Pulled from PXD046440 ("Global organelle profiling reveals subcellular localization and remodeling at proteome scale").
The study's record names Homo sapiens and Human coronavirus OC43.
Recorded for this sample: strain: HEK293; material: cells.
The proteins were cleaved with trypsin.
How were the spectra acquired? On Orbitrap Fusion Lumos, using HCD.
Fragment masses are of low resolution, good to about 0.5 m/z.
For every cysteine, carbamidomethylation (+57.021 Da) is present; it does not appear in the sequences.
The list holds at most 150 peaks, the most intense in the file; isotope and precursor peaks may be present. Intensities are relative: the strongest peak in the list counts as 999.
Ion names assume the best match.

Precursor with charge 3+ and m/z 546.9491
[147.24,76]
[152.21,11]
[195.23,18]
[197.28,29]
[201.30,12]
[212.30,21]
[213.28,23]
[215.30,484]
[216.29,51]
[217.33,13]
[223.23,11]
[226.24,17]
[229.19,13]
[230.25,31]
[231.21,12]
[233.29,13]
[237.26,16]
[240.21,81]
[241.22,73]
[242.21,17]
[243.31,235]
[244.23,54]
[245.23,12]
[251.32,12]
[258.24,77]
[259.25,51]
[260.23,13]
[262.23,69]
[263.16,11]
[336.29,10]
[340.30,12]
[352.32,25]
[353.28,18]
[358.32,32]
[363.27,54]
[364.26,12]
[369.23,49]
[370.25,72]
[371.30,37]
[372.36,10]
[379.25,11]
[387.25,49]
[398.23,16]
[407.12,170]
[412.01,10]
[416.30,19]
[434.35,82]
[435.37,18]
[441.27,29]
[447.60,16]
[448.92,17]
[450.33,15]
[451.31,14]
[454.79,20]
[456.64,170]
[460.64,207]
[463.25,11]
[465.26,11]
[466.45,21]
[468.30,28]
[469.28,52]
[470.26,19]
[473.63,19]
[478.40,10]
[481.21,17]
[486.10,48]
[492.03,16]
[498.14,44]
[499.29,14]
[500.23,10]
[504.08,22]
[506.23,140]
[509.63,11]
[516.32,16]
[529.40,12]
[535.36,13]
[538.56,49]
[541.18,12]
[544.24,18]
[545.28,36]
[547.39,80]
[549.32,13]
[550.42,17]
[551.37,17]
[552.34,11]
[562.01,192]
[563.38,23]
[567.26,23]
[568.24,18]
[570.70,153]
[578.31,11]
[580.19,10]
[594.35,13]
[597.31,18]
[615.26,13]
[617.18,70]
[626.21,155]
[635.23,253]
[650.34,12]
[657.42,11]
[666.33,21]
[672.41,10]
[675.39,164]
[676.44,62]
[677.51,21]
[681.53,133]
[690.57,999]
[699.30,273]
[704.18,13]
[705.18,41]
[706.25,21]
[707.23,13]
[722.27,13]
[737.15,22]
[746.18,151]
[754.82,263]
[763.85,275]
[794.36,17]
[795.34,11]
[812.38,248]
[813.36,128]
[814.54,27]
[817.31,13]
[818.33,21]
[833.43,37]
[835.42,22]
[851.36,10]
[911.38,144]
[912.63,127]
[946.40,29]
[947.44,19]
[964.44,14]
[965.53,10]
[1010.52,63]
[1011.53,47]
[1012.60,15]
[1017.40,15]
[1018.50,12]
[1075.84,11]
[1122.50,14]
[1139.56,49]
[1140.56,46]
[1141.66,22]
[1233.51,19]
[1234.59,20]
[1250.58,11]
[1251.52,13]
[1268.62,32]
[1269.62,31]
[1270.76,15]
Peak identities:
258.24 y2-H2O
460.64 y4
570.70 y10++
626.21 b11++ or y11-H2O++
635.23 y11++
681.53 b6-H2O
690.57 y6
699.30 b6 or y12++
763.85 y13++
Leading candidate: IQEEAQHLTEAIKE (low, 60%); EEQLLSLRDSFSSK (very low, 10%); none of these (very low, 30%)
Precursor neutral mass: 1637.825 Da